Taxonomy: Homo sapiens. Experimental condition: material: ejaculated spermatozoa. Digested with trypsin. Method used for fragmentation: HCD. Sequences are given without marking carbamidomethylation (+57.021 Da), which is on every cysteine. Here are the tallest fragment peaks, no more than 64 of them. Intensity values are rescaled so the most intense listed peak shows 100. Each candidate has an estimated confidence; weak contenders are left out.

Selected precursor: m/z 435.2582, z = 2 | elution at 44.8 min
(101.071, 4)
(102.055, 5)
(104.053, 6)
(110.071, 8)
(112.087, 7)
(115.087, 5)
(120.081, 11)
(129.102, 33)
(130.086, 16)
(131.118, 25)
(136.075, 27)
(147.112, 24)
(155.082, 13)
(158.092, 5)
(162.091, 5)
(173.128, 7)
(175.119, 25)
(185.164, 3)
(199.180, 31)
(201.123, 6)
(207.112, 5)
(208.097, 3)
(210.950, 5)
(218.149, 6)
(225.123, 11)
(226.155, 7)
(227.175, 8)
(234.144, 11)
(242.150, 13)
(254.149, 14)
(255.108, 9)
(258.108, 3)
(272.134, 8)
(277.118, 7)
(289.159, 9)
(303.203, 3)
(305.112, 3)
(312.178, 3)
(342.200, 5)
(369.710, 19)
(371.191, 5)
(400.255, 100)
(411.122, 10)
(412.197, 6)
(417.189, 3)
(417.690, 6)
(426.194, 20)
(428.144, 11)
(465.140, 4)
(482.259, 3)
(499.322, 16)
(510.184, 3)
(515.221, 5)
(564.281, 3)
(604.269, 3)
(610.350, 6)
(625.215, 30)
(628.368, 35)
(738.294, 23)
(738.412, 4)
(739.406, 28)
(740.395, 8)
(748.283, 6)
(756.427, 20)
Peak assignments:
147.11 → y1 +K
303.20 → y3 +GV
400.26 → y4 +P
499.32 → y5 +V
628.37 → y6 +E
756.43 → y7 +Q
242.15 → b2 +IQ
371.19 → b3 +E
129.10 → y1-H2O
130.09 → y1-NH3
610.35 → y6-H2O
738.41 → y7-H2O
739.41 → y7-NH3
369.71 → y7-H2O(2+)
225.12 → b2-NH3
254.15 → int. VPG
101.07 → Q immonium
102.06 → E immonium
Best candidate: IQEVPGVK (confidence 99%)
Modifications: none | Formula: C39H68N10O12 | Explained intensity: 46% | Bond coverage: 6 of 7 | Protein match: Glutathione S-transferase C-terminal domain-containing protein (GSTCD, Q8NEC7) | Protein positions: 322-329 | Protein's organism: Homo sapiens | Measured neutral mass: 868.502 Da | Order taken from the database: G6-V7